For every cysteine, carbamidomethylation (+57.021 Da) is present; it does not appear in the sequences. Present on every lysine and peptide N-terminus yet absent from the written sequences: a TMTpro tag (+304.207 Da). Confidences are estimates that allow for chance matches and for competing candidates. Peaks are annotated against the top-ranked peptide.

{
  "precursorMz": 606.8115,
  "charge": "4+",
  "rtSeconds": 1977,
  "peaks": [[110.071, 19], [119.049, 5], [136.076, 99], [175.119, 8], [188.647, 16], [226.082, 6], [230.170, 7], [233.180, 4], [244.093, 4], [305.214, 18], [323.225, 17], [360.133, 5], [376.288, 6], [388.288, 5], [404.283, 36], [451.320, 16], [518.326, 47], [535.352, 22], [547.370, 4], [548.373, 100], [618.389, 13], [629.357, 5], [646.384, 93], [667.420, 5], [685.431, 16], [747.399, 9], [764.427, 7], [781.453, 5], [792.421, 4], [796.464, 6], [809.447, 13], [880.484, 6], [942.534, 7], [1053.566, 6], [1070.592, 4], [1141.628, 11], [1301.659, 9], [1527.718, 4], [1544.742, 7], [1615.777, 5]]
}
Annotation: 451.320: y1, 548.373: y2, 685.431: y3, 942.534: y5, 1070.592: y6, 1141.628: y7, 1301.659: y8, 1544.742: y10, 1615.777: y11, 404.283: b1, 518.326: b2, 646.384: b3, 809.447: b4, 880.484: b5, 667.420: y3-H2O, 796.464: y4-NH3, 1053.566: y6-NH3, 1527.718: y10-NH3, 629.357: b3-NH3, 792.421: b4-NH3, 376.288: a1, 618.389: a3, 781.453: a4, 226.082: int. NE-H2O, 244.093: int. NE, 360.133: int. CAQ, 110.071: H immonium, 136.076: Y immonium, 305.214: tag ion
Top candidate: VNQYANECAQEQHPK
Assignment confidence: 0.99
PTMs: only the fixed ones | Calculated monoisotopic mass: 2423.2149 Da | Bonds covered: 12 of 14 | From protein: Spectrin alpha chain, erythrocytic 1 (Spta1, D4A678) | Protein's organism: Rattus norvegicus | Neutral mass: 2423.217 Da | Residues the ladder does not order: N6-E7, E11-Q12

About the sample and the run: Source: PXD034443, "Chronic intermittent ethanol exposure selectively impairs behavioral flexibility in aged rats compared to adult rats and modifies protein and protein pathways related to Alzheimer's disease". Sample organism: Rattus norvegicus. The sample: material: hippocampus; time: aged (70 weeks old at start); tmt mix: ethanol gavage and water gavage rats; fraction: 20. Proteins were cut into peptides with trypsin. Note that the instrument was Q Exactive HF.